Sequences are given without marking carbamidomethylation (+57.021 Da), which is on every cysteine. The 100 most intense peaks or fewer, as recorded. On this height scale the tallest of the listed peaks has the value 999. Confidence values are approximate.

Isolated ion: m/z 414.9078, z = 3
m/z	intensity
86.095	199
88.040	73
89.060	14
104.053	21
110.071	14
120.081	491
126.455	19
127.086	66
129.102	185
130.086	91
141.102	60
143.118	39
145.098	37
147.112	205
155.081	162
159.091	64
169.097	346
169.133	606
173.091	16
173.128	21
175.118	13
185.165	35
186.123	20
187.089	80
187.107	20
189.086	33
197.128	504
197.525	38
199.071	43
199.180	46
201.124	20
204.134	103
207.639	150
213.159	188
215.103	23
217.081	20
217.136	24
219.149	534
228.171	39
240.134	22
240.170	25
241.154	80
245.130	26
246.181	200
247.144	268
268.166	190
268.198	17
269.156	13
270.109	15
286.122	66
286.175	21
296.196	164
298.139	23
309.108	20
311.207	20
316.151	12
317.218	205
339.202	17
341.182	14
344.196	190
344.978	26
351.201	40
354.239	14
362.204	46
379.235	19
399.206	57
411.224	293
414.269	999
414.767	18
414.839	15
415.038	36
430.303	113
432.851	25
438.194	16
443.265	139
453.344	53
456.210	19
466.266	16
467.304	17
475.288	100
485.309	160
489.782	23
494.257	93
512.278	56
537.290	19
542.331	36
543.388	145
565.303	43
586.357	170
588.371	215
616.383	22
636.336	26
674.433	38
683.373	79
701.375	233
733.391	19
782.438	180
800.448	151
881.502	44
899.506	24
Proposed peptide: VFPVVDTAPAVK 99%
Mods: none
Molecular formula: C59H95N13O16
Monoisotopic mass: 1241.7020 Da
Mass error: -0.3 ppm
Protein match: Uncharacterized protein (SMACR_07125, A0A8S8ZVD2)
Residues: 17-28
Neutral mass: 1241.702 Da
Order taken from the database: V1-F2
Identified fragments: a_2 at 219.149; imm. F at 120.081; PVVD internal at 411.224; b_2 at 247.144; y_7 at 701.375; y_3 at 317.218; y_1 at 147.112; y_2 at 246.181; PAV internal at 268.166; b_3 at 344.196; y_1-H2O at 129.102; y_8-H2O at 782.438; y_6 at 586.357; PVV internal at 296.196; y_5 at 485.309; y_8 at 800.448; y_4^2 at 207.639; b_4 at 443.265; y_1-NH3 at 130.086; y_7-H2O at 683.373; imm. D at 88.040; y_9-H2O at 881.502; y_7^2 at 351.201; y_2-H2O at 228.171; b_5 at 542.331; y_9 at 899.506; y_10-H2O^2 at 489.782; VDT-H2O internal at 298.139; APA internal at 240.134; APAV internal at 339.202; TAPA internal at 341.182; VDT internal at 316.151

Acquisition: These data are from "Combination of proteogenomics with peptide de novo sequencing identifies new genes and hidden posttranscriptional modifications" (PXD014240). The sample comes from Sordaria macrospora. Conditions of this sample: strain: R19027 (wild type); genotype: wild type; genome: PRJNA391581; material: mycelium; time: 7 days; medium: BMM liquid medium; method: trypsin digestion, pH 8. The digesting enzyme was trypsin.